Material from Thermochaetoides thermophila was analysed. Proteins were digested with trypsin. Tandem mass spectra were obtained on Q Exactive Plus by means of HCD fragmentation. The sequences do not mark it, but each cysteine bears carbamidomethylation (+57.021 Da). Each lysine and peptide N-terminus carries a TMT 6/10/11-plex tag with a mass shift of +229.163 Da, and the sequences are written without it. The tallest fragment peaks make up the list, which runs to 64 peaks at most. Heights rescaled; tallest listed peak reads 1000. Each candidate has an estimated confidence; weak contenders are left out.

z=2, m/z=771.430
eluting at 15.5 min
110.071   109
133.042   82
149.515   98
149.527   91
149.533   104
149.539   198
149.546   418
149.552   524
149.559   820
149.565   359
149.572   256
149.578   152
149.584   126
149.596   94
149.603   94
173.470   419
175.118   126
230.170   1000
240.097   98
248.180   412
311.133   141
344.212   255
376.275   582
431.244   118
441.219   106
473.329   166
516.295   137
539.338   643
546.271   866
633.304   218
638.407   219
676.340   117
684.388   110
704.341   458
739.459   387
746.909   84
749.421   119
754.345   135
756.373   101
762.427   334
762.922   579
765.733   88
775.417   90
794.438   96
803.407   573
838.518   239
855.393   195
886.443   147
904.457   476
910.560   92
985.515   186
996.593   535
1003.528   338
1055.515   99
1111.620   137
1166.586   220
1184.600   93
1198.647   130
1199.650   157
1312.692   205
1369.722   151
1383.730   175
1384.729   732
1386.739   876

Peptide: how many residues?
Peptide length = 10 residues.

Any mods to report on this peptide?
No modification to report.

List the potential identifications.
NSDSAVTVYK (confidence 99%)

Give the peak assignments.
ion	m/z
tag ion	230.170
b1	344.212
y1	376.275
b2	431.244
y2	539.338
b3	546.271
b4	633.304
y3	638.407
b5	704.341
y4	739.459
p-H2O²⁺	762.427
p-NH3²⁺	762.922
a6	775.417
b6	803.407
y5	838.518
b7-H2O	886.443
b7	904.457
b8-H2O	985.515
y7	996.593
b8	1003.528
y8	1111.620
b9	1166.586
y9	1198.647
y9 M+1	1199.650

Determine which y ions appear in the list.
y1, y2, y3, y4, y5, y7, y8 and y9.

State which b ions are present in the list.
b1, b2, b3, b4, b5, b6, b7, b8 and b9.

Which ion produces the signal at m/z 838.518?
m/z 838.518 is due to y5, that is, the last 5 residues (VTVYK), charge 1+.